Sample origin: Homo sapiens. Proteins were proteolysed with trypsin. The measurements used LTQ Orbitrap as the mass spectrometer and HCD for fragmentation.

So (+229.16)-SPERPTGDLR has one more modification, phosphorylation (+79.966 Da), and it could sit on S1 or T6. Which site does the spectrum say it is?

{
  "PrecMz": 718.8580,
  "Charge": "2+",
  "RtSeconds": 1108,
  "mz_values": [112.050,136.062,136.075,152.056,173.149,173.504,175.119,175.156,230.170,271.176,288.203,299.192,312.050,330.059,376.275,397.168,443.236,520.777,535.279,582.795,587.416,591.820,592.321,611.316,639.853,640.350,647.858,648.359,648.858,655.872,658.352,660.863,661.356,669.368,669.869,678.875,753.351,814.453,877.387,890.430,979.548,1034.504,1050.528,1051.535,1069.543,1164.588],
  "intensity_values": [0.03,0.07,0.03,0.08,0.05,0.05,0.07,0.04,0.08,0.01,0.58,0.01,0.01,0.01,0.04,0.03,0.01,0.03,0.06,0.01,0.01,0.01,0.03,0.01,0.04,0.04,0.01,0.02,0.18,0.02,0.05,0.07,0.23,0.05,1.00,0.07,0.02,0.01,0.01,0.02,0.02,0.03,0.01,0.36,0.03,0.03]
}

Localized to S1: (+229.16)-S(+79.97)PERPTGDLR. S1 fits b1 at 397.168, y9(2+) at 520.777 and y6 at 658.352; the alternative, T6, fails to.

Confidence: firm
Labelled peaks:
175.119  y1
230.170  whole tag
271.176  y2-NH3
288.203  y2
397.168  b1
520.777  y9(2+)
658.352  y6
669.869  prec-H3PO4(2+)
814.453  y7
1051.535  b8-H3PO4